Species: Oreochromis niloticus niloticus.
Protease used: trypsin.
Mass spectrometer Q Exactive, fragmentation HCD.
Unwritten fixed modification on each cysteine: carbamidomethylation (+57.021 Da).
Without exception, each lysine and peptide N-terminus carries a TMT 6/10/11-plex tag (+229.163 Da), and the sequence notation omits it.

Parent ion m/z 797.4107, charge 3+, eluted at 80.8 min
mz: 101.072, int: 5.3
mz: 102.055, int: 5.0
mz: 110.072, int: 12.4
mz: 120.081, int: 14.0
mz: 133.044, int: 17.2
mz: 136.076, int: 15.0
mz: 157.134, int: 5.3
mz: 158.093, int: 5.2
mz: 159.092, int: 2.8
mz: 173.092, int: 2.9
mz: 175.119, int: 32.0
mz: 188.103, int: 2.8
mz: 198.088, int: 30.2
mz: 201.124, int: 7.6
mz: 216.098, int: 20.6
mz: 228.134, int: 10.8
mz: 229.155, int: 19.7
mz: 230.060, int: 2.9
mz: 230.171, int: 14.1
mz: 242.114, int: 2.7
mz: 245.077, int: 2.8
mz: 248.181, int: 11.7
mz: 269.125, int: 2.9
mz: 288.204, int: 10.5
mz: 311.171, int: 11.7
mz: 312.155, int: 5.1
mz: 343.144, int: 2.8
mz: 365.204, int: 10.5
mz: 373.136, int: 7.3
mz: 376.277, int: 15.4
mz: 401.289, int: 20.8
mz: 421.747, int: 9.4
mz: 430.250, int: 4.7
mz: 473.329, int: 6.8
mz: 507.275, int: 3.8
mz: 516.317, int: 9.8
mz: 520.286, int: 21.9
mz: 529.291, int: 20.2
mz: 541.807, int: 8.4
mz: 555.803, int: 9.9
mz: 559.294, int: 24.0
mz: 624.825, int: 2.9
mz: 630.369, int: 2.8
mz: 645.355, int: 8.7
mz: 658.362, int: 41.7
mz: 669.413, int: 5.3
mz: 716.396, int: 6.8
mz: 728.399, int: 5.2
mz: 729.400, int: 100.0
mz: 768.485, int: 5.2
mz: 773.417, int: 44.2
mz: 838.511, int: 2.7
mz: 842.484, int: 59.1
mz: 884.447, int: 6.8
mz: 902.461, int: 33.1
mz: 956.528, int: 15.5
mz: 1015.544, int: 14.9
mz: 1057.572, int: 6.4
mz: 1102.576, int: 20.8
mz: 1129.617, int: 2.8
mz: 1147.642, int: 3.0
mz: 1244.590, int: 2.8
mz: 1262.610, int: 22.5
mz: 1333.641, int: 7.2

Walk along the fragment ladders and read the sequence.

With a charge of 3+, the precursor at m/z 797.4107 amounts to 2389.210 Da as a neutral molecule.

Here is the y series, read from the C-terminus and starting from water plus a proton (19.018):
y1 175.119: +156.101 = R
y2 288.204: +113.085 = L/I
y3 401.289: +113.085 = L/I
y4 516.317: +115.028 = D
y5 645.355: +129.038 = E
y6 716.396: +71.041 = A
y7 773.417: +57.021 = G
y8 902.461: +129.044 = E
y9 1015.544: +113.083 = L/I
y10 1102.576: +87.032 = S
y11 1262.610: +160.034 = C(+57.02)
y12 1333.641: +71.031 = A
Interval from the last y ion to the full peptide (MH+): 1056.58 = unidentified residues

Reading from the N-terminal end, the b series starts at a proton (1.007):
b2 430.250: +429.243 = a gap consistent with A + E, after taking off the terminal +229.16
b3 559.294: +129.044 = E
b4 658.362: +99.068 = V
b5 729.400: +71.038 = A
b6 842.484: +113.084 = L/I
b7 956.528: +114.044 = N
b8 1057.572: +101.044 = T

The steps fix (429.243 Da)EVALNTACSLEGAEDLLR, where a mass stands for residues that they leave open. Any L could be I.

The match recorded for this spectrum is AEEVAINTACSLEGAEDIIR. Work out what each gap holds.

429.243 Da is [TMT6plex]-AE, whose residues add up to 429.243.
The peptide's calculated mass is 2389.200 Da.

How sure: very strong
Labelled peaks: 102.055 [immonium E] | 133.044 [immonium C(cam)] | 158.093 [y1-NH3] | 173.092 [internal TA] | 175.119 [y1] | 188.103 [internal NT-CO] | 198.088 [internal NT-H2O] | 201.124 [internal SL] | 216.098 [internal NT] | 228.134 [internal IN] | 230.171 [whole tag] | 245.077 [internal ED] | 288.204 [y2] | 373.136 [internal GAED] | 401.289 [y3] | 430.250 [b2] | 516.317 [y4] | 559.294 [b3] | 630.369 [a4] | 645.355 [y5] | 658.362 [b4] | 716.396 [y6] | 729.400 [b5] | 773.417 [y7] | 842.484 [b6] | 884.447 [y8-H2O] | 902.461 [y8] | 956.528 [b7] | 1015.544 [y9] | 1057.572 [b8] | 1102.576 [y10] | 1244.590 [y11-H2O] | 1262.610 [y11] | 1333.641 [y12]